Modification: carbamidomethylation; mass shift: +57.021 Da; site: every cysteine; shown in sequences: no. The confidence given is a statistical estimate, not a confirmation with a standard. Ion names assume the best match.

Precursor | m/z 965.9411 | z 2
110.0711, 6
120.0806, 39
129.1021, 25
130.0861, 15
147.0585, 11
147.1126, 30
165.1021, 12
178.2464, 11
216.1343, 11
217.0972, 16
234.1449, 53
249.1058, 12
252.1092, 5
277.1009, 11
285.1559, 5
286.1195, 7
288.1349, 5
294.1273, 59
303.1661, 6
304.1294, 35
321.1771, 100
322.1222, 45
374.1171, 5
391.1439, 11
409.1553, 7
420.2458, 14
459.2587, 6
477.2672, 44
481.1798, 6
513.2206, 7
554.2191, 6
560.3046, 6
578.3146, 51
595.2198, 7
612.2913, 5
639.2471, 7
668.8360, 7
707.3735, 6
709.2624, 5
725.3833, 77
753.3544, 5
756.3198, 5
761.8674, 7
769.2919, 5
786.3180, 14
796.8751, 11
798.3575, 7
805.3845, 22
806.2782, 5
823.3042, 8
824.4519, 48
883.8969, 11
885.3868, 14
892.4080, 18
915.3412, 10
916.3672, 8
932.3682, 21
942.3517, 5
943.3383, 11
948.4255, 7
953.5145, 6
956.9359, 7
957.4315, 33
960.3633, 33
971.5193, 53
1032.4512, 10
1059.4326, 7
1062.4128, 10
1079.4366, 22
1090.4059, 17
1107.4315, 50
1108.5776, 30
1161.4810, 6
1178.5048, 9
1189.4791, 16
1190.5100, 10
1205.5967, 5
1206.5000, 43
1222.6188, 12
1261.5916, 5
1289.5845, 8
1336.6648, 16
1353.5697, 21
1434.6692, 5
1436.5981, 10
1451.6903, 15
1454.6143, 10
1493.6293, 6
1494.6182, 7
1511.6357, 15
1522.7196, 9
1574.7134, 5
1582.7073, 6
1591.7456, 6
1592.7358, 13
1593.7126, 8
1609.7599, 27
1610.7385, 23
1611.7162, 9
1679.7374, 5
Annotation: 147.1126 is y1 +K | 234.1449 is y2 +S | 321.1771 is y3 +S | 420.2458 is y4 +V | 477.2672 is y5 +G | 578.3146 is y6 +T | 725.3833 is y7 +F | 892.4080 is y16++ | 1206.5000 is b10 | 1353.5697 is b11 +F | 1454.6143 is b12 +T | 1511.6357 is b13 +G | 756.3198 is b13++ | 129.1021 is y1-H2O | 130.0861 is y1-NH3 | 216.1343 is y2-H2O | 303.1661 is y3-H2O | 459.2587 is y5-H2O | 560.3046 is y6-H2O | 707.3735 is y7-H2O | 1189.4791 is b10-NH3 | 1436.5981 is b12-H2O | 1493.6293 is b13-H2O | 1494.6182 is b13-NH3 | 1679.7374 is b15-H2O | 1178.5048 is a10 | 956.9359 is p-H2O++ | 957.4315 is p-NH3++ | 252.1092 is int. NH | 481.1798 is int. DNNH | 513.2206 is int. NNHF | 110.0711 is immonium H | 120.0806 is immonium F
Match: FCSADNNHFIFTGVSSK (0.98)
Calculated mass: 1929.8679 Da
Mass error: -0.2 ppm
Matched intensity: 43%
Bonds covered: 8 of 16
Measured neutral mass: 1929.868 Da

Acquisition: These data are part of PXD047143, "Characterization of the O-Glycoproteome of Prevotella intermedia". Sample from Prevotella intermedia ATCC 25611 = DSM 20706. Conditions of this sample: strain: ATCC 25611. Enzyme: trypsin. Instrument of acquisition: Orbitrap Fusion Lumos.